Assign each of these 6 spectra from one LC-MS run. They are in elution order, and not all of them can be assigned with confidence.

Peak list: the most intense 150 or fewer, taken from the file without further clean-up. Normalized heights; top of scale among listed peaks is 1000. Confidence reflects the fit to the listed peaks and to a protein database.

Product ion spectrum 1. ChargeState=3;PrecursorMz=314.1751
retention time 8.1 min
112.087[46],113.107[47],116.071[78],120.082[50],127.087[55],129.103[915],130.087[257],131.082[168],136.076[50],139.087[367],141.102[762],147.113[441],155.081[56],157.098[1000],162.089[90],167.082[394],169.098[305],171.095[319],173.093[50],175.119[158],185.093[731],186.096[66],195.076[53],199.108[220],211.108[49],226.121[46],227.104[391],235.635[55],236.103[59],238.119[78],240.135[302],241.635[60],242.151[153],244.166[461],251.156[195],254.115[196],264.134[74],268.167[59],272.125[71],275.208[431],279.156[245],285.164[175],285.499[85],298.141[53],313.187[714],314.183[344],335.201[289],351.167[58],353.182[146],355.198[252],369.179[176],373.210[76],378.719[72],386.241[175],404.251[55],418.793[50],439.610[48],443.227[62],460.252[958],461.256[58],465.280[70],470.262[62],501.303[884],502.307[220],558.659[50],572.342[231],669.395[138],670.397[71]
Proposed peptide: SPSPAPEKK (0.98)
Chemical formula: C41H69N11O14; Error: +1.0 ppm; Intensity explained: 63%; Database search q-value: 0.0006; Species: Homo sapiens
Ions assigned:
129.103: y1-H2O
130.087: y1-NH3
141.102: internal PA-CO
147.113: y1
157.098: a2
167.082: b2-H2O
169.098: internal PA
185.093: b2
186.096: b2 isotope
199.108: internal PE-CO
227.104: internal PE
242.151: y4-H2O++
251.156: y4++
254.115: b3-H2O
272.125: b3
275.208: y2
285.164: y8+++
285.499: y8+++ isotope
298.141: internal APE
335.201: y6++
351.167: b4-H2O
353.182: internal PSPA
355.198: internal PEK
369.179: b4
378.719: y7++
386.241: y3-H2O
404.251: y3
501.303: y4
502.307: y4 isotope
572.342: y5
669.395: y6
670.397: y6 isotope

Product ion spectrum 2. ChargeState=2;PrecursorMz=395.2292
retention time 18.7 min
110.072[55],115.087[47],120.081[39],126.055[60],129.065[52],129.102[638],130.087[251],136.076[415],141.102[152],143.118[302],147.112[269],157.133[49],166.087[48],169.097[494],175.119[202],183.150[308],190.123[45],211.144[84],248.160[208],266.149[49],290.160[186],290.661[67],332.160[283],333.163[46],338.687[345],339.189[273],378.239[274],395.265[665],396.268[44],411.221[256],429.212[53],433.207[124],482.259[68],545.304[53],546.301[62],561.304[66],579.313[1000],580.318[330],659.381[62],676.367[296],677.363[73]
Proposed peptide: LPAM[Oxidation]ITK (0.95)
Chemical formula: C35H64N8O10S; Error: -3.5 ppm; Intensity explained: 65%; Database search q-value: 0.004; Species: Homo sapiens
Ions assigned:
129.102: y1-H2O
130.087: y1-NH3
141.102: internal PA-CO
147.112: y1
169.097: internal PA
183.150: a2
211.144: b2
248.160: y2
290.160: y5++
290.661: y5++ isotope
332.160: internal AM[Oxidation]I
333.163: internal AM[Oxidation]I isotope
338.687: y6++
339.189: y6++ isotope
429.212: b4
433.207: internal AM[Oxidation]IT
561.304: y5-H2O
579.313: y5
580.318: y5 isotope
676.367: y6

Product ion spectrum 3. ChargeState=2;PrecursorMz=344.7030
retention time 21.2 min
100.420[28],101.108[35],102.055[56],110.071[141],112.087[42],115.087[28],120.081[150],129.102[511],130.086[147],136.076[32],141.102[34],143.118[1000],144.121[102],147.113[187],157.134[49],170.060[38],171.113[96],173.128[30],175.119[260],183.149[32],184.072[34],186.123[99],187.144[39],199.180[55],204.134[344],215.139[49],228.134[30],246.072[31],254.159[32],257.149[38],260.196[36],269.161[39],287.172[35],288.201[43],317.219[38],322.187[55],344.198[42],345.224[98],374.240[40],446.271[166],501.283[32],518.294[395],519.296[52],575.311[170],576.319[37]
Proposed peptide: KGEGLGK (0.65) or DAKGGLK (0.10)
Another sequence also explains some of the peaks.
Ions assigned (first sequence):
101.108: a1
102.055: imm(E)
129.102: y1-H2O
130.086: y1-NH3
147.113: y1
186.123: b2
204.134: y2
287.172: a3
317.219: y3
374.240: y4

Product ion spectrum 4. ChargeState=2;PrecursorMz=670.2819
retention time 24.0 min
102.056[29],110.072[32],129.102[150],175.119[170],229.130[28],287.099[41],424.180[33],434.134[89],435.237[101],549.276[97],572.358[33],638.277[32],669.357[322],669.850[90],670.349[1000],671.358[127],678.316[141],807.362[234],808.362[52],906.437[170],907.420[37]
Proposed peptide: DGNM[Oxidation]VEENPYR (0.99)
Chemical formula: C54H82N16O22S; Error: -1.3 ppm; Intensity explained: 37%; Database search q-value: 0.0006; Species: Homo sapiens
Ions assigned:
102.056: imm(E)
175.119: y1
287.099: b3
434.134: b4
435.237: y3
549.276: y4
678.316: y5
807.362: y6
808.362: y6 isotope
906.437: y7

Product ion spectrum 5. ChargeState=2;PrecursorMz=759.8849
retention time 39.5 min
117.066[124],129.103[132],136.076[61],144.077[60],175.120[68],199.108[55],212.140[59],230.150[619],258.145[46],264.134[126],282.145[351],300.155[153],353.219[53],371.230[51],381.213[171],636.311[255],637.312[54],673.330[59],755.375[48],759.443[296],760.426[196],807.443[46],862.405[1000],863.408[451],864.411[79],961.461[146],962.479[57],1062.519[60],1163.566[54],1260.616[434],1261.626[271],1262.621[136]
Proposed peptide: no peptide assigned

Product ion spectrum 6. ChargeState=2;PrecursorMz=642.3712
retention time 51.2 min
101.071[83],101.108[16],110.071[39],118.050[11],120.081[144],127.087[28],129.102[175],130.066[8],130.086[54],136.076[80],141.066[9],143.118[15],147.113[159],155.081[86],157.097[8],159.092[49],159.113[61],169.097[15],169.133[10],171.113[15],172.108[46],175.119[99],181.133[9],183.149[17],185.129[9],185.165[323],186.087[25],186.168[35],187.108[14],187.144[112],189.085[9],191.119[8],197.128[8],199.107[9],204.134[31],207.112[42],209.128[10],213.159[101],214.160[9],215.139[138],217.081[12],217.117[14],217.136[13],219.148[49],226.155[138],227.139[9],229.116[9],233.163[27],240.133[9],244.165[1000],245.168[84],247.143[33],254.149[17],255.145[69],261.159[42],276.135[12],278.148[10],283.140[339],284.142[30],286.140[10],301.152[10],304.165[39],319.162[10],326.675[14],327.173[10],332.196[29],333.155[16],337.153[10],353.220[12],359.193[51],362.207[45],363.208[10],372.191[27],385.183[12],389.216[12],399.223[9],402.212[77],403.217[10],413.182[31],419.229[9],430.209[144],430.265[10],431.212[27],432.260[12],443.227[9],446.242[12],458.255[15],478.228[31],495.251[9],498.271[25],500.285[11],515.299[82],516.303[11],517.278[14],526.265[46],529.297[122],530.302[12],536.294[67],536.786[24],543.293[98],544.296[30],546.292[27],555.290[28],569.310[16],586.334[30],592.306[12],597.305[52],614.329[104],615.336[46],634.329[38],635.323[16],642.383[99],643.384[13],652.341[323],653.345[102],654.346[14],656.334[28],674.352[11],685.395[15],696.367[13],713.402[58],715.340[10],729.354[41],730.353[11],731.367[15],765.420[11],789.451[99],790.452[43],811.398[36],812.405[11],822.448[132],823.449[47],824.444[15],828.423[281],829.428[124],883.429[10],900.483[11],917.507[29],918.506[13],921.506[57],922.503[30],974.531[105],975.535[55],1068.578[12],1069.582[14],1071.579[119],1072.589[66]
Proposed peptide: IVPGQFLAVDPK (0.99)
Chemical formula: C61H98N14O16; Error: -0.5 ppm; Intensity explained: 52%; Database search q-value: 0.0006; Species: Homo sapiens
Ions assigned:
101.071: imm(Q)
101.108: imm(K)
120.081: imm(F)
129.102: y1-H2O
130.086: y1-NH3
147.113: y1
185.165: a2
186.168: a2 isotope
213.159: b2
214.160: b2 isotope
226.155: y2-H2O
227.139: y2-NH3
244.165: y2
245.168: y2 isotope
254.149: internal VPG
283.140: internal PGQ
284.142: internal PGQ isotope
286.140: internal AVD
332.196: internal FLA
333.155: internal GQF
359.193: y3
389.216: internal QFL
399.223: internal LAVD
430.209: internal PGQF
431.212: internal PGQF isotope
446.242: internal GQFL
458.255: y4
529.297: y5
530.302: y5 isotope
536.294: y10++
543.293: internal PGQFL
544.296: internal PGQFL isotope
614.329: internal PGQFLA
615.336: internal PGQFLA isotope
789.451: y7
790.452: y7 isotope
900.483: y8-NH3
917.507: y8
918.506: y8 isotope
974.531: y9
975.535: y9 isotope
1071.579: y10
1072.589: y10 isotope

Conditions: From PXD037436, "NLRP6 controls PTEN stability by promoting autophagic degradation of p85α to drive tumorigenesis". Organism: Homo sapiens. Sample conditions: treatment: Flag-p85α plasmid transfection; extract: anti-Flag immunoprecipitation, SDS-PAGE in-gel digest. The peptides come from proteins digested with trypsin. Which instrument and fragmentation? Q Exactive and HCD.